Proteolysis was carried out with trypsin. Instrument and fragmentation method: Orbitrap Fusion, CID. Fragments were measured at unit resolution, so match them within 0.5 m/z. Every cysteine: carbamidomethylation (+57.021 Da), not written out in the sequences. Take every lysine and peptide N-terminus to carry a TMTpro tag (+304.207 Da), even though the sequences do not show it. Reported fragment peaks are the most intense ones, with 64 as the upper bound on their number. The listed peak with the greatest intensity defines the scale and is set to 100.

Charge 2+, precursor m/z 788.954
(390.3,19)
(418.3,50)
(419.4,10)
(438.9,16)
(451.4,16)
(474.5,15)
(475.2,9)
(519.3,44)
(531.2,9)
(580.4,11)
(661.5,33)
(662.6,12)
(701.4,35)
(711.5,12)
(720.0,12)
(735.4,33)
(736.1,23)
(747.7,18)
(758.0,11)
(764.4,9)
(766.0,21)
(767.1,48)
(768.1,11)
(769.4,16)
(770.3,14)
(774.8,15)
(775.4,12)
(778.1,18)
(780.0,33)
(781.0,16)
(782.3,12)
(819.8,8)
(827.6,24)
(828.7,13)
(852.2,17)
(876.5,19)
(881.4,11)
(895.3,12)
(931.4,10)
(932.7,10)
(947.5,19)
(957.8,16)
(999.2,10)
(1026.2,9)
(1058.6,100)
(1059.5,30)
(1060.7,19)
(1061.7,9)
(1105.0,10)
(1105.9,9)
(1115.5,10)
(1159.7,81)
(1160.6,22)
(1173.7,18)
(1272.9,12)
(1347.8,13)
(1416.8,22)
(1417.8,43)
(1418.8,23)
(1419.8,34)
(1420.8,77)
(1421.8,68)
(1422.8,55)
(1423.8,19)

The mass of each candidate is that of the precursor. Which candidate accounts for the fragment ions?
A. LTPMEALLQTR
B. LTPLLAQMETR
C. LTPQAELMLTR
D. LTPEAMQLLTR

A fits best. Match counts for b and y ions: 11 for A, 6 for B, 5 for C and 6 for D.

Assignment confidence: 0.99
Peaks accounted for:
- a1, 390.3
- b1, 418.3
- b1 isotope, 419.4
- b2, 519.3
- y10++, 580.4
- y6, 701.4
- prec-H2O++, 780.0
- b5, 876.5
- b6, 947.5
- y9, 1058.6
- y9 isotope, 1059.5
- y10, 1159.7
- y10 isotope, 1160.6
- b8, 1173.7